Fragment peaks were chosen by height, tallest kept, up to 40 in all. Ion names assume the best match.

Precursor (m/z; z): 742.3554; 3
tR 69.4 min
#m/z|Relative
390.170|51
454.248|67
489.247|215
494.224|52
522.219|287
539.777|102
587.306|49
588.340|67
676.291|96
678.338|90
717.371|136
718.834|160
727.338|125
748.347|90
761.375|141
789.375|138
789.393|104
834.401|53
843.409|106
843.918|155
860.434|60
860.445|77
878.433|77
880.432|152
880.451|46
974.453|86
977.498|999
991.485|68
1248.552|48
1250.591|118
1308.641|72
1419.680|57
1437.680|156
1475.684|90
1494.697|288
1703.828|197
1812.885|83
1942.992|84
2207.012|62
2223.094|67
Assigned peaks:
ion	m/z
y(5)	588.34
y(6) +E	717.37
y(7) +Y	880.43
y(8) +P	977.50
y(8)²⁺	489.25
y(9)²⁺ +T	539.78
y(11) +N[+0.9840]G	1250.59
y(12)²⁺ +W	718.83
y(15) +PGI	1703.83
b(4)	522.22
b(6) +PG	676.29
b(7) +I	789.38
b(11)	1248.55
y(15)-H2O²⁺	843.41
y(15)-NH3²⁺	843.92
a(4)	494.22
int(PGIW)	454.25
Interpretation: YTEQPGIWN[+0.9840]GTPYEVVQDK (98%)
Modified residues: deamidation on N9
Monoisotopic mass: 2224.0324 Da
Precursor mass error: +5.4 ppm
Bond coverage: 9 of 18
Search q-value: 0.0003
Protein match: Virion protein (A0A6M4B745)
Protein positions: 136-154
Order not shown by the fragments: Y1-Q4, P5-G6, N9-G10, V15-K19

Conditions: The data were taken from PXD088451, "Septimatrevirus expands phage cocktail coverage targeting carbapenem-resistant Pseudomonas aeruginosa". Peptides were generated by digestion with trypsin. Instrument used: timsTOF HT.